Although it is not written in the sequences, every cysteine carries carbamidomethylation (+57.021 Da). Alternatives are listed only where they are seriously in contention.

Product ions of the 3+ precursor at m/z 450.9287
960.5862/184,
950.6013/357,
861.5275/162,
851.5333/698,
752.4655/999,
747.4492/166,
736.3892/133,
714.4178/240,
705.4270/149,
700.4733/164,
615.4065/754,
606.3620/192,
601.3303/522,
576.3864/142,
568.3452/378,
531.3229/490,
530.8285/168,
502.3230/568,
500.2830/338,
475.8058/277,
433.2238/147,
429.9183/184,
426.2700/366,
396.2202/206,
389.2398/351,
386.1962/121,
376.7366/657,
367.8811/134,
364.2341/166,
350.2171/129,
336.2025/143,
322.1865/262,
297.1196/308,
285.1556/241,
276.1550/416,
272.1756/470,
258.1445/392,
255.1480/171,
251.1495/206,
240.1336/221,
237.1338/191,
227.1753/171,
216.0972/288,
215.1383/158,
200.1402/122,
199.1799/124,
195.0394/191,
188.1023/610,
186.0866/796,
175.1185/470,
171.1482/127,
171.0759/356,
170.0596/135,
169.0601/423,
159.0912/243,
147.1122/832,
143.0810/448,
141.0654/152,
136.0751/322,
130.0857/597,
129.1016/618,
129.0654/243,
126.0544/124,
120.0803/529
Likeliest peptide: NTGQVVHLLLEK (0.99)
Modified residues: none
Monoisotopic mass: 1349.7667 Da
Mass error: -1.8 ppm
Bonds covered: 9 of 11
Protein match: Tyrosine-protein phosphatase non-receptor type 13 (PTPN13, Q12923)
Position in protein: 1440-1451
Species: Homo sapiens
Observed mass: 1349.764 Da
Order taken from the database: N1-T2, G3-Q4
Marked peaks: {"129.1016": "y1-H2O", "130.0857": "y1-NH3", "147.1122": "y1", "186.0866": "int GQ", "188.1023": "a2", "199.1799": "int LL-CO", "216.0972": "b2", "227.1753": "int LL", "237.1338": "int VH", "251.1495": "int HL", "258.1445": "y2-H2O", "276.1550": "y2", "285.1556": "int GQV", "336.2025": "int VVH", "350.2171": "int VHL", "364.2341": "int HLL", "376.7366": "y6^2", "389.2398": "y3", "426.2700": "y7^2", "475.8058": "y8^2", "502.3230": "y4", "530.8285": "y9-H2O^2", "531.3229": "y9-NH3^2", "568.3452": "y10^2", "615.4065": "y5", "752.4655": "y6", "851.5333": "y7", "950.6013": "y8"}

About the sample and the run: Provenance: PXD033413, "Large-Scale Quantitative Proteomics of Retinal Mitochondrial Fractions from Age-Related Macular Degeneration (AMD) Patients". Sample origin: Homo sapiens. Recorded for this sample: material: retinal pigment epithelium, organelle-enriched fraction; clinical group: early AMD (Minnesota Grading System stage 2). Digestion protease: trypsin. Spectra from Orbitrap Fusion Lumos.